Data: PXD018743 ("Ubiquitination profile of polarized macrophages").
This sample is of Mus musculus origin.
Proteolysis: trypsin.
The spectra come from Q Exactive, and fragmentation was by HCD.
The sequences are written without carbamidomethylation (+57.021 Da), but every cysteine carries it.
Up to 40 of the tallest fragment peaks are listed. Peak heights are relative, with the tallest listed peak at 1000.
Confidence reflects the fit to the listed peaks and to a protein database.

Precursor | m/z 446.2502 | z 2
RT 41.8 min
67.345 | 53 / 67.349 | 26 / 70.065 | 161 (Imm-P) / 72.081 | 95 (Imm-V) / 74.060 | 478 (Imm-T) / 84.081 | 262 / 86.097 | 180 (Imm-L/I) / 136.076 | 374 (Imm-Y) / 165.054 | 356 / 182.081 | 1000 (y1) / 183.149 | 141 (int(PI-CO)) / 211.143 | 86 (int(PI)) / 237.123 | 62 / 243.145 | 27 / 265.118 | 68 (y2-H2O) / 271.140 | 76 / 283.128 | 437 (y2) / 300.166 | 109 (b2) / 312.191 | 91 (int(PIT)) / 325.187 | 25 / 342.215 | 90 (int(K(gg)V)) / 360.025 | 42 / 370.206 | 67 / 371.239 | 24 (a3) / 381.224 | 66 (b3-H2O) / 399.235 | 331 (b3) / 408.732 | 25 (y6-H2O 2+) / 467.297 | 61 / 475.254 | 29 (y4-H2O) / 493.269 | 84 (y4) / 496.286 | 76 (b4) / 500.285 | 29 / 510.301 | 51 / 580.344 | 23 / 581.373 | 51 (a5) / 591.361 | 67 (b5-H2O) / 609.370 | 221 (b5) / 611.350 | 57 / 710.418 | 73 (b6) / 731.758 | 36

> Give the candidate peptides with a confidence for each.
GK(gg)VPITY (99%)

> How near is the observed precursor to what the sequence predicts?
The m/z calculates to 446.2504, so the error is -0.4 ppm.